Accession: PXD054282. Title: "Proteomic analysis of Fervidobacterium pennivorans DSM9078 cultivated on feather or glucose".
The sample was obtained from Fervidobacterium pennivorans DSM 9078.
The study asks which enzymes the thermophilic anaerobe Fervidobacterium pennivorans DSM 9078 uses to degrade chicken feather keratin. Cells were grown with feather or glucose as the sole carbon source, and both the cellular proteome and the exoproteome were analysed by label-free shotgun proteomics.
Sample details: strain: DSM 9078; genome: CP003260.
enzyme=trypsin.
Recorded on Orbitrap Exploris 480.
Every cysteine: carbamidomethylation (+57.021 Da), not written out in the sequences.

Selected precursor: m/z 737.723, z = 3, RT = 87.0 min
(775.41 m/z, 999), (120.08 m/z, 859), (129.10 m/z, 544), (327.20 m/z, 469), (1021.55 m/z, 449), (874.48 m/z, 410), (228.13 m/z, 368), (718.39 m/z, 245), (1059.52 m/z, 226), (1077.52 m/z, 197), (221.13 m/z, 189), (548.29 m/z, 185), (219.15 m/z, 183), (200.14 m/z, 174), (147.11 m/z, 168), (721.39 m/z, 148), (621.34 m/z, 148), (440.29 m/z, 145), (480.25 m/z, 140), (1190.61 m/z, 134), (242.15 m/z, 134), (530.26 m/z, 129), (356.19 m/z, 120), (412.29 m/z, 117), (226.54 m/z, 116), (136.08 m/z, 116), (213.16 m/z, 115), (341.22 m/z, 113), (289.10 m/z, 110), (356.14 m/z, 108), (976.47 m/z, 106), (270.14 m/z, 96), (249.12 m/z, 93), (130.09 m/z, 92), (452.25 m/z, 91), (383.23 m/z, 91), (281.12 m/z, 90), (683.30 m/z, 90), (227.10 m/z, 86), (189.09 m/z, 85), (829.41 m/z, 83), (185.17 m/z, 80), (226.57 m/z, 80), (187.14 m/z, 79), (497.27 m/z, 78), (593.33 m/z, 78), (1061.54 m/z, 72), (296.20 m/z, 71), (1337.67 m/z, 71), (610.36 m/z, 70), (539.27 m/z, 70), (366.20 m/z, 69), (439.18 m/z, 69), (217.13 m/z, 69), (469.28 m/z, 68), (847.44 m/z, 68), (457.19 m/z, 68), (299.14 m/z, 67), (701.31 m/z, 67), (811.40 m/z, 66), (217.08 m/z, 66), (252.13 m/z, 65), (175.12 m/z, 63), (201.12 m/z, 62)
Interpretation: TFKPFPEETIFVGGLCQIK
ID confidence: 50%
Other possibilities: TFKPFPEETIFVGGLCQLK (confidence 50%)
Precursor neutral mass: 2210.147 Da
Fragment ions, assuming the first: 120.08 [Imm-F] | 129.10 [y1-H2O] | 130.09 [y1-NH3] | 147.11 [y1] | 221.13 [a2] | 227.10 [internal-PE] | 228.13 [internal-GGL] | 242.15 [internal-QI] | 249.12 [b2] | 289.10 [internal-CQ] | 327.20 [internal-VGGL] | 457.19 [internal-PEET] | 530.26 [b9-H2O^2+] | 539.27 [b9^2+] | 548.29 [y4] | 621.34 [b5] | 701.31 [internal-PFPEET] | 718.39 [b6] | 775.41 [y7] | 874.48 [y8] | 976.47 [b8] | 1021.55 [y9] | 1059.52 [b9-H2O] | 1077.52 [b9] | 1190.61 [b10] | 1337.67 [b11]